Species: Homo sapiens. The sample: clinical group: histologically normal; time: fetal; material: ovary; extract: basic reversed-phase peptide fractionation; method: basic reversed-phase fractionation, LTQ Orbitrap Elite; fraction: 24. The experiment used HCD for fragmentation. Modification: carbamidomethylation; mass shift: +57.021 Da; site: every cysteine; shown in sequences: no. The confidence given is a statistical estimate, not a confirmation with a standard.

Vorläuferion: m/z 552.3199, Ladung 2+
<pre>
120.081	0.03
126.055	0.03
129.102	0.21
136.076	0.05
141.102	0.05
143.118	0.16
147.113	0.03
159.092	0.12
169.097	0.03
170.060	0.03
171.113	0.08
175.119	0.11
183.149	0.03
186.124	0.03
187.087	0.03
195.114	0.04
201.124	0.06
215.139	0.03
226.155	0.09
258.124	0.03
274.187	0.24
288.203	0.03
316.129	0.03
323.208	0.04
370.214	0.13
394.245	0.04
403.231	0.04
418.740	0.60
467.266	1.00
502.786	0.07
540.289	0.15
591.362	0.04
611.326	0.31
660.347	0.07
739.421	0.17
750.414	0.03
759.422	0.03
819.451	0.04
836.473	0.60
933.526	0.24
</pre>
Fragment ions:
467.27 y8²⁺
836.47 y7
418.74 y7²⁺
611.33 y5
933.53 y8
274.19 y2
739.42 y6
143.12 a2
540.29 y4
370.21 y6²⁺
175.12 y1
226.16 internal PK
171.11 b2
660.35 internal PPKAHE
502.79 y9²⁺
141.10 internal AP-CO
323.21 internal PPK
819.45 y7-NH3
394.25 internal APPK
403.23 y3
195.11 internal PP
169.10 internal AP
Top candidate: VAPPKAHEVR
Match confidence: confident, 99%
Other candidates: none
Formula: C49H82N16O13 | Monoisotopic mass: 1102.6247 Da | Explained intensity: 83% | Bonds covered: 9 of 9 | Neutral mass: 1102.625 Da | Residues whose order the peaks leave open: none